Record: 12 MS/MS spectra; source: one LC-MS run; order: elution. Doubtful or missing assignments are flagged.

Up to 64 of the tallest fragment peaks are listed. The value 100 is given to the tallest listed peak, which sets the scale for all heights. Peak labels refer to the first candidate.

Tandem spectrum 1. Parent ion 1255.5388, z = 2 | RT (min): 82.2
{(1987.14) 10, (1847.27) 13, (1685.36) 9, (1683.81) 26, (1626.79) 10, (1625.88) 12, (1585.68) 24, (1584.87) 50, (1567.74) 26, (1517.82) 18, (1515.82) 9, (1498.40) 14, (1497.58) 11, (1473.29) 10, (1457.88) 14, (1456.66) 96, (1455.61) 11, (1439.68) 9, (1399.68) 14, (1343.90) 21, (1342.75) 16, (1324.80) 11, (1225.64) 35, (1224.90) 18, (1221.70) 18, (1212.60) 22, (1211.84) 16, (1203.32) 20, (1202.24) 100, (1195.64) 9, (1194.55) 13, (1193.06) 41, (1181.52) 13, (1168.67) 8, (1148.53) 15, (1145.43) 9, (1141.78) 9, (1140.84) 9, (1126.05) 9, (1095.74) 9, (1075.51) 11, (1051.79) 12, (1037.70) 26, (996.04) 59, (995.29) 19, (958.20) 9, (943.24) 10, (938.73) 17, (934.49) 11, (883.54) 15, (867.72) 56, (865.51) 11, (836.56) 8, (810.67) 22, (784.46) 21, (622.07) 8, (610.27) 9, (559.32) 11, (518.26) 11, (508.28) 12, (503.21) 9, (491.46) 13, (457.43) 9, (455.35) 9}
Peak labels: y(5) 491.46 | y(8) 810.67 | y(9) 867.72 | y(10) 938.73 | y(14) 1342.75 | y(15) 1399.68 | y(16) 1456.66 | y(17) 1584.87 | b(10) 1168.67 | b(13) 1515.82 | y(16)-NH3 1439.68 | y(17)-NH3 1567.74 | b(8)-NH3 1037.70 | b(15)-H2O 1625.88 | y(14)-H2O or a(12) 1324.80 | y(18) or b(16)-NH3 1683.81 | y(17) isotope 1585.68
Proposed peptide: M[+15.9949]FDMDK[+43.0058]VQGGSPYGAGTFAGDGSR 0.30; MFDM[+15.9949]DK[+43.0058]VQGGSPYGAGTFAGDGSR 0.10
Neutral mass: 2509.063 Da

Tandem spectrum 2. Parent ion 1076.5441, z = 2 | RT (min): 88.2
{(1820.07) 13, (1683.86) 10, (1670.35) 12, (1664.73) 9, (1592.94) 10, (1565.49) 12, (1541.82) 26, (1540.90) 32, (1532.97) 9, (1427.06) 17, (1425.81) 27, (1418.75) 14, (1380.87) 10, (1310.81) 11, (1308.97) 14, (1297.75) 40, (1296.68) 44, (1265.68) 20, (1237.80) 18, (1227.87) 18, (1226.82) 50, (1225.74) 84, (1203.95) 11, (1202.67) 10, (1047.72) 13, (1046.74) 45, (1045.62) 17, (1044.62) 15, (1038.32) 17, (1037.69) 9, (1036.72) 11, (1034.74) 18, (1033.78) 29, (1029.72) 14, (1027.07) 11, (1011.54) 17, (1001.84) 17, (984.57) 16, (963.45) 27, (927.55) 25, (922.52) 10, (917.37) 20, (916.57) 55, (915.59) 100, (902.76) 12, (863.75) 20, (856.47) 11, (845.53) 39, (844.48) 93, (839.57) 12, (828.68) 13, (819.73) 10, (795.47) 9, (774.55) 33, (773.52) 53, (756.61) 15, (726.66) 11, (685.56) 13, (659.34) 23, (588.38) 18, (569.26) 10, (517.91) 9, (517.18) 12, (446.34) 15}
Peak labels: y(4) 446.34 | y(5) 517.18 | y(6) 588.38 | y(7) 659.34 | y(8) 773.52 | y(9) 844.48 | y(10) 915.59 | y(12) 1225.74 | y(13) 1296.68 | y(14) 1425.81 | y(15) 1540.90 | y(19)++ 984.57 | b(8) 856.47 | b(9) 927.55 | b(11) 1237.80 | b(18) 1820.07 | y(11)-H2O 1044.62 | y(11)-NH3 1045.62 | b(8)-NH3 839.57 | y(8) isotope 774.55 | y(9) isotope 845.53 | y(10) isotope 916.57 | y(12) isotope 1226.82 | y(13) isotope 1297.75 | y(15) isotope 1541.82
Proposed peptide: ALAGQK[+43.0058]DEAYFAANAAALASR 0.80; [+43.0058]-ALAGQKDEAYFAANAAALASR 0.05
Neutral mass: 2151.074 Da

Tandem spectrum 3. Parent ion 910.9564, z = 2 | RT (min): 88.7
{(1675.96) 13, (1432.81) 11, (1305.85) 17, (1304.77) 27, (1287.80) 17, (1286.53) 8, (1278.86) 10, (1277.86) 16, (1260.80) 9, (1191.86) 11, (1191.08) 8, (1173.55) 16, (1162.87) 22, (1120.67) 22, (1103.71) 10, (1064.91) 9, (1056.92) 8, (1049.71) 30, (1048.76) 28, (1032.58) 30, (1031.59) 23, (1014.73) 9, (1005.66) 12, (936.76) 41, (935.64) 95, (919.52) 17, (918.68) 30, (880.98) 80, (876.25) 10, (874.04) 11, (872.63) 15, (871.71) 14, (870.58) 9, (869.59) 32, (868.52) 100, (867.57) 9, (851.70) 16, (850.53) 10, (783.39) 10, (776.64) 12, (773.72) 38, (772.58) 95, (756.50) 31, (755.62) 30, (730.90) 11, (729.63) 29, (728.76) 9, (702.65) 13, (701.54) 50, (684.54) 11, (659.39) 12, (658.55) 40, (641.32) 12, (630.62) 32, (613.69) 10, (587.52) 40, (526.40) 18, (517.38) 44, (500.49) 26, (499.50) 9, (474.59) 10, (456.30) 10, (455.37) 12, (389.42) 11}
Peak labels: y(3) 389.42 | y(4) 517.38 | y(5) 630.62 | y(6) 701.54 | y(7) 772.58 | y(8) 935.64 | y(9) 1048.76 | y(10) 1162.87 | y(11) 1277.86 | b(6) 659.39 | b(9) 1049.71 | b(10) 1120.67 | b(12) 1304.77 | b(13) 1432.81 | y(4)-H2O 499.50 | y(4)-NH3 500.49 | y(6)-NH3 684.54 | y(7)-NH3 755.62 | y(8)-NH3 918.68 | y(11)-NH3 1260.80 | b(4)-H2O 455.37 | b(5)-H2O 526.40 | b(6)-H2O 641.32 | b(7)-NH3 756.50 | b(8)-H2O 868.52 | b(9)-H2O 1031.59 | b(9)-NH3 1032.58 | b(12)-NH3 1287.80 | y(6) isotope 702.65 | y(7) isotope 773.72 | b(8)-H2O isotope 869.59 | y(8)-NH3 isotope 919.52 | y(8) isotope 936.76 | y(11) isotope 1278.86 | b(12) isotope 1305.85
Proposed peptide: EIDDADNLYAAIQAK[+43.0058]K 0.90
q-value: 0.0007; Neutral mass: 1819.898 Da

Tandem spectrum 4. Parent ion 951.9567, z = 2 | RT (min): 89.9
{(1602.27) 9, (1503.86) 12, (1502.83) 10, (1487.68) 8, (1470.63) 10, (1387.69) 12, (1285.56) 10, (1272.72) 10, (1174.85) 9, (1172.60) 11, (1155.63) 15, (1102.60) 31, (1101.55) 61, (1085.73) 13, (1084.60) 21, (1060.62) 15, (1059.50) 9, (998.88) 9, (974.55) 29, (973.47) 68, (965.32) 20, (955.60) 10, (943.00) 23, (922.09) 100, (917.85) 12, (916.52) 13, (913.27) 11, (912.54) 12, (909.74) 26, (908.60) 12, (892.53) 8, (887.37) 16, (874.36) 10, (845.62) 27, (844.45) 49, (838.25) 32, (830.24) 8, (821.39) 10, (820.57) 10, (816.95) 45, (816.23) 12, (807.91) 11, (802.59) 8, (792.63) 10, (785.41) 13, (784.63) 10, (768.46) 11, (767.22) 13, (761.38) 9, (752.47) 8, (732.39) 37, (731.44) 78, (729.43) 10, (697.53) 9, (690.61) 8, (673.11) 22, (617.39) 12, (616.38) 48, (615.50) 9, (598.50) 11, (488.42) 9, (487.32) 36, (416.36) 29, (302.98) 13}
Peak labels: y(3) 416.36 | y(4) 487.32 | y(5) 616.38 | y(6) 731.44 | y(7) 844.45 | y(8) 973.47 | y(9) 1101.55 | y(10) 1272.72 | y(11) 1387.69 | y(12) 1502.83 | y(14)++ 838.25 | b(9) 1059.50 | b(10) 1172.60 | b(13) 1487.68 | b(7)-NH3 785.41 | b(13)-NH3 1470.63 | precursor-H2O++ 943.00 | y(4) isotope 488.42 | y(5) isotope 617.39 | y(6) isotope 732.39 | y(7) isotope 845.62 | y(8) isotope 974.55 | y(9) isotope 1102.60 | y(12) isotope 1503.86
Proposed peptide: DITADDK[+43.0058]QELDEALQR 0.90
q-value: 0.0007; Neutral mass: 1901.899 Da

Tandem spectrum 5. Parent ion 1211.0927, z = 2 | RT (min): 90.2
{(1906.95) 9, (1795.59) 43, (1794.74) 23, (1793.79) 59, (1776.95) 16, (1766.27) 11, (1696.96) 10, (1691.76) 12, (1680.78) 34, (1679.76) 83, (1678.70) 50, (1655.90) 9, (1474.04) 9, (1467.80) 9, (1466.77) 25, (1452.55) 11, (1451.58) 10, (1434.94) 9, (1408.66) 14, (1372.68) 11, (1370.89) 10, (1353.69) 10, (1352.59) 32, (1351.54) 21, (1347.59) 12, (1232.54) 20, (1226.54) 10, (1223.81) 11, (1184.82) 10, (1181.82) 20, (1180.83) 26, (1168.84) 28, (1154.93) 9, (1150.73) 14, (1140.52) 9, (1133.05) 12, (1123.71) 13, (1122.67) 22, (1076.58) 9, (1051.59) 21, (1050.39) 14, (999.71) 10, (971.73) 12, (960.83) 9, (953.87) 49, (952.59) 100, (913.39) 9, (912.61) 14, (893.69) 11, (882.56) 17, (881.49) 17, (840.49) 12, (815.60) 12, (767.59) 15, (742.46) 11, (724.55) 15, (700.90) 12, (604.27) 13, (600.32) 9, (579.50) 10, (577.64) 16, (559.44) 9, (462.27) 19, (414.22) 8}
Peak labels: y(5) 604.27 | y(6) 767.59 | y(7) 881.49 | y(8) 952.59 | y(9) 1051.59 | y(10) 1122.67 | y(11) 1223.81 | y(12) 1351.54 | y(13) 1466.77 | y(15) 1678.70 | y(16) 1793.79 | y(17) 1906.95 | y(17)++ 953.87 | b(3) 414.22 | b(7) 840.49 | b(12) 1370.89 | b(12)-H2O 1352.59 | y(10) isotope 1123.71 | y(13) isotope 1467.80 | y(16) isotope 1794.74
Proposed peptide: EK[+43.0058]ITIDPDDQTAVANYAQVMR 0.85
Neutral mass: 2420.171 Da

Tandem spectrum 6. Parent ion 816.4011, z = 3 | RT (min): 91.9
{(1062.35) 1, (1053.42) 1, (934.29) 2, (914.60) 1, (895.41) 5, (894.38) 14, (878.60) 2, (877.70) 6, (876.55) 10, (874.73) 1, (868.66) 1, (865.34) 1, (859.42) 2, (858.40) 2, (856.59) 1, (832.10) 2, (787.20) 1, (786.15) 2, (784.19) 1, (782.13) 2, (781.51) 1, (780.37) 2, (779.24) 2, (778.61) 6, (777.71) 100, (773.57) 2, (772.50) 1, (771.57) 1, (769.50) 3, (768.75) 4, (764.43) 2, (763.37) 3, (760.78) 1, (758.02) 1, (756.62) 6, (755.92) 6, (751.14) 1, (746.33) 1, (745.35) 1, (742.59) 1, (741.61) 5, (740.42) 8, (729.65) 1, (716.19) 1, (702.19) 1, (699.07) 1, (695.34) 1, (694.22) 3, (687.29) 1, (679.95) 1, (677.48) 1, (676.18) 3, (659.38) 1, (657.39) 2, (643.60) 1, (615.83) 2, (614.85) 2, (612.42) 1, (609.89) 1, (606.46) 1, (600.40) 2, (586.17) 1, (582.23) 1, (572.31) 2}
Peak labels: y(6) 740.42 | y(10)++ 614.85 | y(13)++ 777.71 | b(6) 694.22 | b(6)-H2O 676.18 | b(7)-H2O 763.37 | b(8)-H2O 876.55 | b(6) isotope 695.34 | y(6) isotope 741.61 | b(7)-H2O isotope 764.43
Proposed peptide: SQSDYISIPVEGPYK[+43.0058]PAAYRY 0.30
Neutral mass: 2446.181 Da

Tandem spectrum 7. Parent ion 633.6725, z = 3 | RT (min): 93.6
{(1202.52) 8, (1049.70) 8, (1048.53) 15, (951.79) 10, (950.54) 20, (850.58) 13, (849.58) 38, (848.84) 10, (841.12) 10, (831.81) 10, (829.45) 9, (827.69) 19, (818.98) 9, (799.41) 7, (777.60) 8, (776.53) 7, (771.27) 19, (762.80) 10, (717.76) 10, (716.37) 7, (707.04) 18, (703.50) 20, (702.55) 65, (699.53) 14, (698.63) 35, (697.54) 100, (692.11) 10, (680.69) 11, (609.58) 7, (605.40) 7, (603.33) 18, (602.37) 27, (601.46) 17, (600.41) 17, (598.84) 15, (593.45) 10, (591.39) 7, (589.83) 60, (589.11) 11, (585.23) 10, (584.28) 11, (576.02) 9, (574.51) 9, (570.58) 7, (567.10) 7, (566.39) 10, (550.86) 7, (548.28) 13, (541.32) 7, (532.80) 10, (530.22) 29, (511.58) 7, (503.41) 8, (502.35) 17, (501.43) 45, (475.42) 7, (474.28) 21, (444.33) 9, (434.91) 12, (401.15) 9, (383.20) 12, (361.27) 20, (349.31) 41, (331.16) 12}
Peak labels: y(3) 331.16 | y(4) 444.33 | y(5) 501.43 | y(6) 600.41 | y(7) 697.54 | y(7)++ 349.31 | y(8)++ 434.91 | y(14)++ 771.27 | b(6) 601.46 | b(7) 716.37 | b(8) 829.45 | b(11) 1202.52 | y(5) isotope 502.35 | y(7) isotope 698.63
Proposed peptide: AMGVELDLSDK[+43.0058]PVGLGVR 0.90
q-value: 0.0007; Neutral mass: 1897.996 Da

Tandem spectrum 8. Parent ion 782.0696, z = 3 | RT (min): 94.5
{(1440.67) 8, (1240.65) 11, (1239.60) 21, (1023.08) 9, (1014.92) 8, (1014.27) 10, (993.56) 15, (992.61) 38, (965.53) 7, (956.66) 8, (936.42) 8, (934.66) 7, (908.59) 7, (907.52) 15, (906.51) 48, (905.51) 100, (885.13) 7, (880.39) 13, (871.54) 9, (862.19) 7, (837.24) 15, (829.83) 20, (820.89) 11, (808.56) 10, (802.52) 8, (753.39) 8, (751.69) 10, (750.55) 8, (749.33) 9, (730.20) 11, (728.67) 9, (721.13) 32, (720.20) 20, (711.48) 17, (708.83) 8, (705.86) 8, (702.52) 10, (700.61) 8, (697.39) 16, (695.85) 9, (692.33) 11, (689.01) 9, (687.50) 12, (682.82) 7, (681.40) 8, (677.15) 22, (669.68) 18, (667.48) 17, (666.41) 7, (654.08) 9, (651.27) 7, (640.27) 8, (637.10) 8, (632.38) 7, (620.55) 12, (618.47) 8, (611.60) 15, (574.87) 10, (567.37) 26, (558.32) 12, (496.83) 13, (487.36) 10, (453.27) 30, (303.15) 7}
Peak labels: y(4) 487.36 | y(5) 558.32 | y(7) 808.56 | y(8) 905.51 | y(8)++ 453.27 | y(9) 992.61 | y(9)++ 496.83 | y(16)++ 829.83 | y(20)++ 1023.08 | b(6) 687.50 | b(12) 1239.60 | b(12)++ 620.55 | b(13)++ 677.15 | b(12)-H2O++ 611.60 | b(14)-H2O++ 711.48 | b(17)-H2O++ 885.13 | b(8)-NH3 or y(17)++ 880.39 | y(8) isotope 906.51 | y(9) isotope 993.56 | b(12) isotope 1240.65
Proposed peptide: IWN[+0.9840]GNTPIVDAGLSPSYAAQLR 0.75; IWNGN[+0.9840]TPIVDAGLSPSYAAQLR 0.05
Neutral mass: 2343.187 Da

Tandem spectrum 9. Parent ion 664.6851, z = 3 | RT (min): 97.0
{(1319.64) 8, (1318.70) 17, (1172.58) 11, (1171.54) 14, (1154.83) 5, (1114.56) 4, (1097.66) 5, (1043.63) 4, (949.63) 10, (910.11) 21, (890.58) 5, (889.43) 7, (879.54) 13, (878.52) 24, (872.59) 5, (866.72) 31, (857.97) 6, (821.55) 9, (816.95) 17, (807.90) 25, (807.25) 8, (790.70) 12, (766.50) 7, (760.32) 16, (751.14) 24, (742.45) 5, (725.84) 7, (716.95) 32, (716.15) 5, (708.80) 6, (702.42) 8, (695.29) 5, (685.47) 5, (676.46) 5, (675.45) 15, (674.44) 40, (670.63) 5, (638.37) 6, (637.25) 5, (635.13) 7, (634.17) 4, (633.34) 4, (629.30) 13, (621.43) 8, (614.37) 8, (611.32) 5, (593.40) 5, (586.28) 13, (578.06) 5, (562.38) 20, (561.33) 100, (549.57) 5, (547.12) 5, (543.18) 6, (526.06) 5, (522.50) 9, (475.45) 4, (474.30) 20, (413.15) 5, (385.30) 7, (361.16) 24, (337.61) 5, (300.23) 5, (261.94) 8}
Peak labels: -
Proposed peptide: unassigned
Neutral mass: 1991.033 Da

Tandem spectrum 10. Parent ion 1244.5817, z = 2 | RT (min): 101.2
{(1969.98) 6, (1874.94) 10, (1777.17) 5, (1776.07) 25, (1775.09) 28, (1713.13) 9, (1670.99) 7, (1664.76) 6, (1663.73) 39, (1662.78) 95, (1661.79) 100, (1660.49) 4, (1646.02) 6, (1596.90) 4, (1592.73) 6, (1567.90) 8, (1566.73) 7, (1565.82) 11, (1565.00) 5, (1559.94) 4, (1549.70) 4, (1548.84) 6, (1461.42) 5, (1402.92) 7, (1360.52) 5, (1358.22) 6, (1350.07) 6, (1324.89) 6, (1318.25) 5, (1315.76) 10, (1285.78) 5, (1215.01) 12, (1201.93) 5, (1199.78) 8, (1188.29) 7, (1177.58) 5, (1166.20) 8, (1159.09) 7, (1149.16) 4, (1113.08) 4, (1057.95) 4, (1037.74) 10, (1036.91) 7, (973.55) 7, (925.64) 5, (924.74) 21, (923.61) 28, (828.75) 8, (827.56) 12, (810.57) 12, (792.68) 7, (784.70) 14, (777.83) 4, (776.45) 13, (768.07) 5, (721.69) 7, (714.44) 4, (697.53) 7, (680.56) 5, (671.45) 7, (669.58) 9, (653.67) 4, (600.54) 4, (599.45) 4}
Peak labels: y(7) 776.45 | y(8) 923.61 | y(9) 1036.91 | y(10) 1199.78 | y(13) 1565.00 | y(14) 1661.79 | y(15) 1775.09 | b(6) 714.44 | b(7) 827.56 | b(13) 1565.82 | b(14) 1713.13 | b(6)-NH3 697.53 | b(7)-NH3 810.57 | b(13)-NH3 1548.84 | b(7) isotope 828.75 | b(13)-NH3 isotope 1549.70 | b(13) isotope 1566.73 | y(14) isotope 1662.78 | y(15) isotope 1776.07
Proposed peptide: DAQEK[+43.0058]VLPYSDYIFGNETEAR 0.25; [+43.0058]-DAQEKVLPYSDYIFGNETEAR 0.10
Neutral mass: 2487.149 Da

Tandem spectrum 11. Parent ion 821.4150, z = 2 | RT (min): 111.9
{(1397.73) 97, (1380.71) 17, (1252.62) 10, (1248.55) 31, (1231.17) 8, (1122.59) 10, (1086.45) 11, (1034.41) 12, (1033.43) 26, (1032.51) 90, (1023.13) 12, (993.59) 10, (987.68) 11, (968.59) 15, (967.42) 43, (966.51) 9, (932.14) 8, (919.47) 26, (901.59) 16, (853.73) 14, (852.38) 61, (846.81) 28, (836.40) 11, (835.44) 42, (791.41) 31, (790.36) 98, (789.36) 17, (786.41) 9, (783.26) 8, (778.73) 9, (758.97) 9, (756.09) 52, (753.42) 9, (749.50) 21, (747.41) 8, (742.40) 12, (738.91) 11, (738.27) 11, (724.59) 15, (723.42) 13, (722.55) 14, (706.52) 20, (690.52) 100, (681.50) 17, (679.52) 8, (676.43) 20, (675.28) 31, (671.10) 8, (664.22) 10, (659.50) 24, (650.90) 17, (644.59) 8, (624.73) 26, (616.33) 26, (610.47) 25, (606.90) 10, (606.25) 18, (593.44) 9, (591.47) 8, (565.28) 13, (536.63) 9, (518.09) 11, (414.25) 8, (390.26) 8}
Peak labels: y(6) 675.28 | y(7) 790.36 | y(8) 919.47 | y(9) 1032.51 | y(11) 1252.62 | y(12) 1380.71 | b(3) 390.26 | b(7) 852.38 | b(8) 967.42 | b(12) 1397.73 | b(13)++ 756.09 | b(11)-H2O 1248.55 | y(7) isotope 791.41 | b(8) isotope 968.59 | y(9) isotope 1033.43
Proposed peptide: [+43.0058]-AFKGYLEDPTTMLL 0.60; AFK[+43.0058]GYLEDPTTMLL 0.30
Neutral mass: 1640.815 Da

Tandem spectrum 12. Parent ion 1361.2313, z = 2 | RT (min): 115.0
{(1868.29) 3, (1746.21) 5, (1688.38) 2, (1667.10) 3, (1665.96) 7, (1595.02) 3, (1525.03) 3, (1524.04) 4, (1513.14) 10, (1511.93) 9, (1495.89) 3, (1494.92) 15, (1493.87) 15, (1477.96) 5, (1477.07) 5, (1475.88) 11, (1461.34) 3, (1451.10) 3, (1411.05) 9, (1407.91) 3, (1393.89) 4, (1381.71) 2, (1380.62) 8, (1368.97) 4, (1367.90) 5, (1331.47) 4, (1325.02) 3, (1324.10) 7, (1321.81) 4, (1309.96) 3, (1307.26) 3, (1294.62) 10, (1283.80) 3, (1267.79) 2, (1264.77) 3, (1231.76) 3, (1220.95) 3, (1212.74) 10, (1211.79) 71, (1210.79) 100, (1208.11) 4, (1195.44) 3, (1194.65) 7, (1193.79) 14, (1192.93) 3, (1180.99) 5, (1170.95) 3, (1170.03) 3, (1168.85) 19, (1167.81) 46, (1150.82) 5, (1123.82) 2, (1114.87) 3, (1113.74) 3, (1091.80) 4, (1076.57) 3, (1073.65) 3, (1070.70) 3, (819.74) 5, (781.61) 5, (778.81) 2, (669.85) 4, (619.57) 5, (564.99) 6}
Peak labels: y(5) 619.57 | y(9) 1113.74 | y(10) 1210.79 | y(12) 1411.05 | y(13) 1524.04 | y(14) 1595.02 | y(15) 1665.96 | b(16) 1511.93 | y(10)-H2O 1192.93 | y(10)-NH3 1193.79 | y(12)-NH3 1393.89 | b(15)-H2O 1380.62 | b(16)-H2O 1493.87 | a(14) 1283.80 | y(10)-NH3 isotope 1194.65 | y(10) isotope 1211.79 | b(15)-H2O isotope 1381.71 | b(16)-H2O isotope 1494.92 | y(13) isotope 1525.03 | y(15) isotope 1667.10
Proposed peptide: LGGTASLPDLMAALSLPPPK[+43.0058]EPFLSR 0.30
Neutral mass: 2720.448 Da

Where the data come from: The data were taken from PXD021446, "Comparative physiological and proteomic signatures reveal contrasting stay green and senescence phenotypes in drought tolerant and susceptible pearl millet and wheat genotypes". The study's record names Triticum aestivum and [Pennisetum] glaucum subsp. monodii. Comparative physiological and proteomic study of drought stress responses in drought-tolerant and susceptible genotypes of pearl millet (843-22B, ICTP8203) and wheat (White Fife, TRI 5630). Roots, leaves and seeds were collected from well-watered control and drought-stressed plants with four biological replicates per condition to define stay-green and senescence proteome signatures. SDS/phenol protein extraction, SDS-PAGE pre-fractionation, in-gel trypsin digestion; 1 µg peptides on EASY-Spray C18 50 cm column, 90 min gradient, nESI-MS/MS on LTQ Orbitrap Elite, top-20 CID data-dependent acquisition; NSAF label-free quantification. The proteins were cleaved with trypsin. Instrument = LTQ Orbitrap Elite; fragmentation = CID. MS2 resolution: low (0.5 m/z tolerance).